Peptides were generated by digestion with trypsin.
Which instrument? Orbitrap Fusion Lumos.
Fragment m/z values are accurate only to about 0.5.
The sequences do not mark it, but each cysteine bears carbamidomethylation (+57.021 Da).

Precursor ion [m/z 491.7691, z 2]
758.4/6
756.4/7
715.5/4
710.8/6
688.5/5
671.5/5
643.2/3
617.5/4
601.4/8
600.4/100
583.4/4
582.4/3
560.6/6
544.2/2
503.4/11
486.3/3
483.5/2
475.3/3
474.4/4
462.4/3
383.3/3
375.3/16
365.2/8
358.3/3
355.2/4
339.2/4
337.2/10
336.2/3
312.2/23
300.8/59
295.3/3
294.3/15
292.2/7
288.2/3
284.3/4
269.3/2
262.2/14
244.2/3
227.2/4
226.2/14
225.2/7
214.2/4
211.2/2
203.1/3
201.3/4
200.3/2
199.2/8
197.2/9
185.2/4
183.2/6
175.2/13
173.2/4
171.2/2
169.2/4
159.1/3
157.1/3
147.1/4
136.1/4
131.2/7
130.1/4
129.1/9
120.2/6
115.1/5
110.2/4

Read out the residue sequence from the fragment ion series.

Precursor: m/z 491.7691; charge: 2+; neutral mass: 981.524 Da.

y ions in order from the C-terminus, measured from water plus a proton (19.018):
y1 175.2: +156.2 = R
y2 262.2: +87.0 = S
y3 375.3: +113.1 = L/I
y4 503.4: +128.1 = K/Q
y5 600.4: +97.0 = P
y6 671.5: +71.1 = A
y7 758.4: +86.9 = S
From the end of the y ladder to the whole peptide (MH+): 224.1 = a gap that fits H + S (order open)

The b ladder begins at 1.007 (a proton) and is read from the N-terminus:
b2 225.2: +224.2 = a gap that fits H + S (order open)
b3 312.2: +87.0 = S
b4 383.3: +71.1 = A

Combined: (224.2 Da)SAP(K/Q)LSR. These steps give only the mass of each gap. L is written for L/I.

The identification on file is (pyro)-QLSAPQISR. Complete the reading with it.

Gap 224.2 -> (pyro)-QL (224.116)
Its calculated mass is 981.524 Da, and the precursor gives 981.524.

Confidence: 99%
Peak labels:
- 600.4: y5
- 300.8: y5 2+
- 312.2: b3
- 375.3: y3
- 294.3: b3-H2O
- 262.2: y2
- 175.2: y1
- 503.4: y4
- 197.2: a2
- 365.2: b4-H2O
- 601.4: y5 iso1
- 225.2: b2
- 758.4: y7
- 671.5: y6
- 284.3: a3
- 486.3: y4-NH3
- 383.3: b4
- 582.4: y5-H2O
- 157.1: y1-H2O
- 244.2: y2-H2O